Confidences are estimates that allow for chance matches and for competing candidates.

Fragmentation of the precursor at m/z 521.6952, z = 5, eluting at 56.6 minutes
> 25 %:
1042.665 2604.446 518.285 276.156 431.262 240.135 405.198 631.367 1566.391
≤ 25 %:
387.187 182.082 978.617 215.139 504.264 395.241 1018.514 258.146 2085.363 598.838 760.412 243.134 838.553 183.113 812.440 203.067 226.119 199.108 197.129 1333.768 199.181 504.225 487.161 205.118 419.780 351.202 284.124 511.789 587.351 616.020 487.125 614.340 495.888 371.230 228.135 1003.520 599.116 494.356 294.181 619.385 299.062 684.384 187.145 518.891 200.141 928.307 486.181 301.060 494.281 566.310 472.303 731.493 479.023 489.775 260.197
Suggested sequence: SKKDKNTDTLSKKELKELLEKE
Confidence: very likely, 90%
Modifications: none
Calculated monoisotopic mass: 2603.4382 Da
Explained intensity: 37%
Bonds covered: 9 of 21
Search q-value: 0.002
Taxon: Homo sapiens
Neutral mass: 2603.440 Da
Order taken from the database: S1-K5, T7-T9, S11-K16, K21-E22
Annotated peaks:
199.11	b2-NH3
258.15	y2-H2O
276.16	y2
294.18	b5++
351.20	b6++
371.23	internal-KEL
387.19	y3-H2O
405.20	y3
518.29	y4
566.31	b10++
587.35	b5
614.34	y5-NH3
631.37	y5
760.41	y6
1018.51	b9
2604.45	precursor

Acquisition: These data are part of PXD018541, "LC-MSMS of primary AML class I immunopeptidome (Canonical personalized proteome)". Sample organism: Homo sapiens. The sample: material: leukemic blasts; clinical group: acute myeloid leukemia; extract: MHC class I peptides. These are peptides measured without any protease digest. The mass spectrometer was Q Exactive HF.